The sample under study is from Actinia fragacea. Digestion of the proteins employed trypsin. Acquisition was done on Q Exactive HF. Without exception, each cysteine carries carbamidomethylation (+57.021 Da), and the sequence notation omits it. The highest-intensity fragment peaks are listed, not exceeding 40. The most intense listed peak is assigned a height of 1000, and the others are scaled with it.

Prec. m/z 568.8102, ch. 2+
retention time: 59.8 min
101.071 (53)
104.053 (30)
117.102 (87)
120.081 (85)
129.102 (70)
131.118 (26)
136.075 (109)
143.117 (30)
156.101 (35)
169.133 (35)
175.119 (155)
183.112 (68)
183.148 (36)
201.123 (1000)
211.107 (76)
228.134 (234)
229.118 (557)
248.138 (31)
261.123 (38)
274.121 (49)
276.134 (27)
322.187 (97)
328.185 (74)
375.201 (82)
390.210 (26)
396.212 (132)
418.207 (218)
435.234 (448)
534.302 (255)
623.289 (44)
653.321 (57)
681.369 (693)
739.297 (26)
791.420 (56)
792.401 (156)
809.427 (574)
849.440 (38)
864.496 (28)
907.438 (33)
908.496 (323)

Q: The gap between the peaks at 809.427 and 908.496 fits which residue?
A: Observed difference: 99.069. Matching residue: valine (V). Residue mass: 99.068.

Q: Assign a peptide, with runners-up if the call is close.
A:
1. DIVQFVP[+15.9949]FR - 90%

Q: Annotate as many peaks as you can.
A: [(101.071, "immonium Q"), (120.081, "immonium F"), (175.119, "y1"), (201.123, "a2"), (211.107, "b2-H2O"), (228.134, "internal VQ"), (229.118, "b2"), (248.138, "internal QF-CO"), (261.123, "internal P[+15.9949]F"), (276.134, "internal QF"), (322.187, "y2"), (328.185, "b3"), (375.201, "internal VQF"), (418.207, "y3-NH3"), (435.234, "y3"), (534.302, "y4"), (681.369, "y5"), (792.401, "y6-NH3"), (809.427, "y6"), (908.496, "y7")]

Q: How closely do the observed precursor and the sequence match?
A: Calculation gives m/z 568.8086, hence an error of +2.9 ppm.

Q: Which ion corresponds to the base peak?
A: m/z 201.123 is assigned as a2, that is, the first 2 residues (DI), charge 1+, minus CO.

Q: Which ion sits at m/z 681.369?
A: The signal at m/z 681.369 is annotated y5: the last 5 residues (FVPFR), charge 1+.